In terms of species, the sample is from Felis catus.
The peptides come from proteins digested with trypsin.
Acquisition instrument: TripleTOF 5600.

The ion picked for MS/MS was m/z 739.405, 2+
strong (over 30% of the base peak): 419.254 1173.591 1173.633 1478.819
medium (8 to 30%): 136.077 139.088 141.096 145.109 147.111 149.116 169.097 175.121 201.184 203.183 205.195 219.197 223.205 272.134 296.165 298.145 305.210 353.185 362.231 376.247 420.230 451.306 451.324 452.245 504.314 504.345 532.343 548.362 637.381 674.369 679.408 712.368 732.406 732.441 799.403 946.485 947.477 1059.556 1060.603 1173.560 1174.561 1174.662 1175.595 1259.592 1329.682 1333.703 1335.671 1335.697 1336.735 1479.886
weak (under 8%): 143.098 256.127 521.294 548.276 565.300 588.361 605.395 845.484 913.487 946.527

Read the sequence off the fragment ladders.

From precursor m/z 739.405 and charge 2+, the neutral mass comes to 1476.795 Da.

Starting from water plus a proton (19.018), the y series reads from the C-terminus:
y1 175.121: +156.103 = R
y ion 565.300: +390.179 = a stretch that the mass alone does not identify
y ion 712.368: +147.068 = F
y ion 799.403: +87.035 = S
y ion 946.485: +147.082 = F
y ion 1059.556: +113.071 = L/I
The last y ion falls 418.25 short of MH+, which corresponds to N with the terminal +304.21

b ions read from the N-terminal end; the starting point is a proton (1.007):
b1 419.254: +418.247 = N with the terminal +304.21
b2 532.343: +113.089 = L/I
b3 679.408: +147.065 = F

What the steps support is [+304.2054]-NLFSF(390.179 Da)R; they leave the rest open. Leu and Ile weigh the same, so both are written L.

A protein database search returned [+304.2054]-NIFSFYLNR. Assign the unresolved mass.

YLN accounts for the 390.179 gap (calc. 390.190).
Total: 1476.803 Da calculated, 1476.795 Da from the precursor.

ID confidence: 99%
Fragment annotation: y1 at 175.121, y4 at 565.300, y5 at 712.368, y6 at 799.403, y7 at 946.485, y8 at 1059.556, b1 at 419.254, b2 at 532.343, b3 at 679.408, y2-NH3 at 272.134, y4-NH3 at 548.276, a2 at 504.345, Imm-Y at 136.077, whole tag at 305.210